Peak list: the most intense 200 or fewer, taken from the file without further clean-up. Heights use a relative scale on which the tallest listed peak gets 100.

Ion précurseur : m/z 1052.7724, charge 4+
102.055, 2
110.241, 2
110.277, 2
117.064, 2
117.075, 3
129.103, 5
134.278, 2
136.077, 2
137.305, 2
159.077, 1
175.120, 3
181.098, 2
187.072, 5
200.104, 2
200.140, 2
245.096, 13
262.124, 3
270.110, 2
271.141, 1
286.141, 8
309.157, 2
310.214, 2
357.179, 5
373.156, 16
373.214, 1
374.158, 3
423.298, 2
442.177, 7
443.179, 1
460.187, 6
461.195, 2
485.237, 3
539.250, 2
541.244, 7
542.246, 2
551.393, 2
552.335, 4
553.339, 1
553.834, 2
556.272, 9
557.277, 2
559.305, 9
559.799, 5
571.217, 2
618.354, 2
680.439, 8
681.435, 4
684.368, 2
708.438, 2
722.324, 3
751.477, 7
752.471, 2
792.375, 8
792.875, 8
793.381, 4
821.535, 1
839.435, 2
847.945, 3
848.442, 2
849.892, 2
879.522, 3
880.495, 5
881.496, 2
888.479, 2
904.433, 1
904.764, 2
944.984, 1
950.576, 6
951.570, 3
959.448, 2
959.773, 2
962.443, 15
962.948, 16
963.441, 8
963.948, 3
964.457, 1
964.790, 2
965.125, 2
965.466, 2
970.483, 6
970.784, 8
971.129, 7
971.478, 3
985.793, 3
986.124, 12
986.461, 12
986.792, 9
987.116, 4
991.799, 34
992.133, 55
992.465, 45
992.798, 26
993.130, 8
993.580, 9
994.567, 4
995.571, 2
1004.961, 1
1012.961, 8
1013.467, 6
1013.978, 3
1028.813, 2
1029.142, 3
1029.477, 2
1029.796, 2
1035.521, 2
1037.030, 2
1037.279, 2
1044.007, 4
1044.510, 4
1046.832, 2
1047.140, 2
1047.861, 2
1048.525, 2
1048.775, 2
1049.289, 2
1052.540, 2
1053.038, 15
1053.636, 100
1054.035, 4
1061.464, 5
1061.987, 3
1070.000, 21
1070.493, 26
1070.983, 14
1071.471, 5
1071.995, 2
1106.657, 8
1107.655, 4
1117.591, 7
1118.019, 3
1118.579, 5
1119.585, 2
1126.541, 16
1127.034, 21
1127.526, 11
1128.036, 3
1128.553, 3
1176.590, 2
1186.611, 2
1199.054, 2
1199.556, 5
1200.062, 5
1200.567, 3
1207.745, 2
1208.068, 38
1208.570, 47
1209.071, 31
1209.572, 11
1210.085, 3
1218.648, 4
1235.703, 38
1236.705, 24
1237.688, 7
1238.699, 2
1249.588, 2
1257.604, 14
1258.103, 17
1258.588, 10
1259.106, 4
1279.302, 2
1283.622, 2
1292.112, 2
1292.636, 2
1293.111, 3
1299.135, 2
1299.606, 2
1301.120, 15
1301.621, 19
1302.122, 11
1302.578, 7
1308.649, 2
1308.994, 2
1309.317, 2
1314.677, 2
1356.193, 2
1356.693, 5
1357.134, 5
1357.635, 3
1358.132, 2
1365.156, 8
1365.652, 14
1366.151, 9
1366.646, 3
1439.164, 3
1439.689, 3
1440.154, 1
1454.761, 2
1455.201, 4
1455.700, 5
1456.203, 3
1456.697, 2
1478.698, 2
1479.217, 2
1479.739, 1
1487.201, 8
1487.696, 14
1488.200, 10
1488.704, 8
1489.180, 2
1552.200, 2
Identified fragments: 102.055 is E immonium, 136.077 is Y immonium, 159.077 is a2, 175.120 is y1, 187.072 is b2, 200.104 is internal AQ, 200.140 is internal AK, 245.096 is internal PM[Oxidation], 271.141 is internal AQA, 286.141 is b3, 310.214 is internal PVL, 357.179 is b4, 373.156 is internal PM[Oxidation]Q, 374.158 is internal PM[Oxidation]Q isotope, 423.298 is internal PVLL, 460.187 is internal PM[Oxidation]QS, 461.195 is internal PM[Oxidation]QS isotope, 485.237 is b5, 539.250 is b6-NH3, 553.834 is b11++, 556.272 is b6, 557.277 is b6 isotope, 559.305 is y4, 618.354 is b12++, 684.368 is b7, 722.324 is internal PM[Oxidation]QSVY, 792.375 is y13++, 792.875 is y13++ isotope, 793.381 is y13++ 2nd isotope, 839.435 is b16-NH3++, 847.945 is b16++, 848.442 is b16++ isotope, 849.892 is y14++, 880.495 is b9, 881.496 is b9 isotope, 888.479 is b17-H2O++, 959.448 is y24+++, 959.773 is y24+++ isotope, 962.443 is y16++, 962.948 is y16++ isotope, 970.483 is b18-NH3++, 991.799 is y25+++, 992.133 is y25+++ isotope, 992.465 is y25+++ 2nd isotope, 992.798 is y25+++ 3rd isotope, 993.580 is b10, 1012.961 is y17++, 1013.467 is y17++ isotope, 1048.525 is prec-NH3++++, 1048.775 is prec-NH3++++ isotope, 1061.464 is y18-NH3++, 1070.000 is y18++, 1070.493 is y18++ isotope, 1106.657 is b11, 1107.655 is b11 isotope, 1117.591 is y9, 1118.019 is y19-NH3++, 1126.541 is y19++, 1127.034 is y19++ isotope, 1127.526 is y19++ 2nd isotope, 1128.036 is y19++ 3rd isotope, 1199.054 is y20-H2O++, 1199.556 is y20-NH3++, 1200.062 is y20-NH3++ isotope, 1200.567 is y20-NH3++ 2nd isotope, 1208.068 is y20++, 1208.570 is y20++ isotope, 1209.071 is y20++ 2nd isotope, 1209.572 is y20++ 3rd isotope, 1235.703 is b12, 1236.705 is b12 isotope, 1257.604 is y21++, 1258.103 is y21++ isotope, 1292.112 is y22-H2O++, 1301.120 is y22++, 1301.621 is y22++ isotope, 1302.122 is y22++ 2nd isotope, 1365.156 is y23++, 1365.652 is y23++ isotope, 1366.151 is y23++ 2nd isotope, 1366.646 is y23++ 3rd isotope, 1455.201 is y25-CH4SO++, 1455.700 is y25-CH4SO++ isotope, 1456.203 is y25-CH4SO++ 2nd isotope, 1456.697 is y25-CH4SO++ 3rd isotope, 1478.698 is y25-NH3++, 1479.739 is b27-H2O++, 1487.201 is y25++, 1487.696 is y25++ isotope, 1488.200 is y25++ 2nd isotope, 1488.704 is y25++ 3rd isotope
Putative peptide: DAVAQAKPVLLEPM[Oxidation]QSVYINTPQDYMGDGMKEINNRR
Probability correct: 99%
Calculated monoisotopic mass: 4207.0500 Da; Mass error: +2.5 ppm; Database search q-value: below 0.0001; Source protein: Elongation factor 2 (fusA, Q6LXI2)

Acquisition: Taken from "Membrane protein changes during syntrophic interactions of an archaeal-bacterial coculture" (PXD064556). Organisms in this study: Nitratidesulfovibrio vulgaris str. Hildenborough and Methanococcus maripaludis S2. The sample: treatment: monoculture; material: whole cells; medium: CCMA medium, anaerobic, 37 °C; time: stationary phase. Enzymatic digestion was performed using trypsin. The measurements used Orbitrap Exploris 480 as the mass spectrometer and HCD for fragmentation.